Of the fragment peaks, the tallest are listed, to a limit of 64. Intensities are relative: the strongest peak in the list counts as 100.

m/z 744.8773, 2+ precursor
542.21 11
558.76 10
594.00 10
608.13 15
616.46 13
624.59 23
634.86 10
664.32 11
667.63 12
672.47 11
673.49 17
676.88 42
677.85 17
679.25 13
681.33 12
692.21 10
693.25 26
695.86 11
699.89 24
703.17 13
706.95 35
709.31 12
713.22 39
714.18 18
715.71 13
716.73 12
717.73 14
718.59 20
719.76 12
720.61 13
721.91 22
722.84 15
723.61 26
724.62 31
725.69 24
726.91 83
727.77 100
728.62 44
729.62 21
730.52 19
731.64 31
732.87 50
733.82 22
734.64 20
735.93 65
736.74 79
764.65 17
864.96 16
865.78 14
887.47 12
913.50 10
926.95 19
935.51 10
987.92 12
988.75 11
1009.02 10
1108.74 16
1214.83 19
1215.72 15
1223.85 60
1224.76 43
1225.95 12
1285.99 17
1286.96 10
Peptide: HKDTQDYVGAVAGK
Chance of being right: 0.98
PTMs: none
Chemical formula: C64H101N19O22
Monoisotopic mass: 1487.7369 Da
Precursor mass error: +2.1 ppm
Interpreted peaks: p-H2O++ 735.93, y8 764.65, y11 1108.74, b11 1214.83, b11 M+1 1215.72, y12 1223.85, y12 M+1 1224.76, b12 1285.99, b12 M+1 1286.96

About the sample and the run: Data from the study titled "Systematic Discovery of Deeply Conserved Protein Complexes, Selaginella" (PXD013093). The sample was obtained from Selaginella moellendorffii. Conditions of this sample: run type: fraction series; material: green tissue; extract: native protein extract, size exclusion chromatography; fraction: SEC fraction 05. Proteolysis: trypsin. Spectrometer: Orbitrap Fusion Lumos. MS2 resolution: low (0.5 m/z tolerance).